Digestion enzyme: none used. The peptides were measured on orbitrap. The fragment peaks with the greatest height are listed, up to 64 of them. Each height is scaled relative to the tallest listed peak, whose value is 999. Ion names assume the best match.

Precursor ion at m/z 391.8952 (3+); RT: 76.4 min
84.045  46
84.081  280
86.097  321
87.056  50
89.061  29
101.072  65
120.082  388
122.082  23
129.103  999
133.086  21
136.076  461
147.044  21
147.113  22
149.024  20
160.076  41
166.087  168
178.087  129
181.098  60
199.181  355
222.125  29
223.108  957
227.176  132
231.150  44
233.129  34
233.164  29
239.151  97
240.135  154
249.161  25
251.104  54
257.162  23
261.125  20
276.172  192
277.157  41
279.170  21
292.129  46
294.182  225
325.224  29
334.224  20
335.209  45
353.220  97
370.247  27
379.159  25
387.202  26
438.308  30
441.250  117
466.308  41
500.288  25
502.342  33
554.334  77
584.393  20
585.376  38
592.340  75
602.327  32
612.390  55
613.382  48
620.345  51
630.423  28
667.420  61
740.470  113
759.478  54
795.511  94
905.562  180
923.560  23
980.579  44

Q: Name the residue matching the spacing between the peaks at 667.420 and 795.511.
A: They sit 128.091 apart, and that matches lysine (K) (residue mass 128.095).

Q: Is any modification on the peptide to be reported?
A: No.

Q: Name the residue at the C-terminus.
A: Phenylalanine, symbol F.

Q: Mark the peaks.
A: 223.108 (a2); 136.076 (Y immonium); 120.082 (F immonium); 199.181 (LL-CO internal); 86.097 (L/I immonium); 84.081 (K-NH3 immonium); 294.182 (y2); 276.172 (y2-H2O); 166.087 (y1); 227.176 (LL internal); 441.250 (y3); 795.511 (y6); 554.334 (y4); 101.072 (Q immonium); 667.420 (y5); 251.104 (b2); 620.345 (b5); 292.129 (YQ internal); 84.045 (Q-NH3 immonium); 277.157 (y2-NH3); 502.342 (KLLF internal); 602.327 (b5-H2O); 370.247 (QKL internal); 379.159 (b3); 257.162 (QK internal)

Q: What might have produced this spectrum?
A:
  SYQKLLFKF (firm)

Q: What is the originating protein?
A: RB1-inducible coiled-coil protein 1 (RB1CC1, Q8TDY2), residues 163 to 171.

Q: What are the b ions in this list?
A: b2, b3 and b5.

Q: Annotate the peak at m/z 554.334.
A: m/z 554.334 is identified as y4, representing the last 4 residues (LFKF), charge 1+.

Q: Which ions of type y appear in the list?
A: y1, y2, y3, y4, y5 and y6.